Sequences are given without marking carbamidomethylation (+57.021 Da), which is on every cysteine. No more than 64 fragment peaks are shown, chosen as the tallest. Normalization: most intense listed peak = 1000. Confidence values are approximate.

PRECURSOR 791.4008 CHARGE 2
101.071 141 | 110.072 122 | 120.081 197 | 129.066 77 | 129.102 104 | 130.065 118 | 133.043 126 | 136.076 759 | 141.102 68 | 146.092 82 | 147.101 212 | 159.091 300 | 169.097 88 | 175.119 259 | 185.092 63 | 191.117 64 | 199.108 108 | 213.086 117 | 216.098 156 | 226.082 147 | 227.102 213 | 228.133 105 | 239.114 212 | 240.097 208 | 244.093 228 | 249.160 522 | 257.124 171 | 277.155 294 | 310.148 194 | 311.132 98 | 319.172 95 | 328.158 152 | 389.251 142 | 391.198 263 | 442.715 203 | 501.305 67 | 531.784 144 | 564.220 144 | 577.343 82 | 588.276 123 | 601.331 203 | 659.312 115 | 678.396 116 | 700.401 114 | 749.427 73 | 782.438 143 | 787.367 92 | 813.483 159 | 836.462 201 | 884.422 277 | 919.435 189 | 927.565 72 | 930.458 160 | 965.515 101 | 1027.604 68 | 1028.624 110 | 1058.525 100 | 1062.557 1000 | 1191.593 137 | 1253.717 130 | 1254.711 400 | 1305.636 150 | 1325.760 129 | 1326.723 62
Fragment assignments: 175.119 [y(1)]; 577.343 [y(5)]; 678.396 [y(6)]; 749.427 [y(7)]; 836.462 [y(8)]; 965.515 [y(9)]; 1062.557 [y(10)]; 531.784 [y(10) 2+]; 1191.593 [y(11)]; 1305.636 [y(12)]; 277.155 [b(2)]; 391.198 [b(3)]; 249.160 [a(2)]; 120.081 [imm. F]; 136.076 [imm. Y]
Peptide candidates:
* YLNEPESATAFLAR	0.99
PTMs: none
Chemical formula: C71H108N18O23
Protein match: EF-hand domain-containing protein (CHLRE_09g399215v5, A0A2K3DEV8)
Protein's organism: Chlamydomonas reinhardtii
Precursor neutral mass: 1580.787 Da
Order not fixed by the main ion series: Y1-L2, A10-A13
Apparently also in the isolation window: QQAPETIIVPDTLR (2+, m/z 790.94): 257.124 [b(2)]; 389.251 [y(3)]; 601.331 [y(5)]; 700.401 [y(6)]; 813.483 [y(7)]; 1253.717 [y(11)]

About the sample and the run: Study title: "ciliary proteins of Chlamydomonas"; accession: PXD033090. Sample: Chlamydomonas reinhardtii. Experimental condition: strain: 21gr (CC-1690, mt+); genotype: wild type; material: cilia. Digestion: trypsin. Precursors were fragmented using HCD; instrument: Q Exactive HF.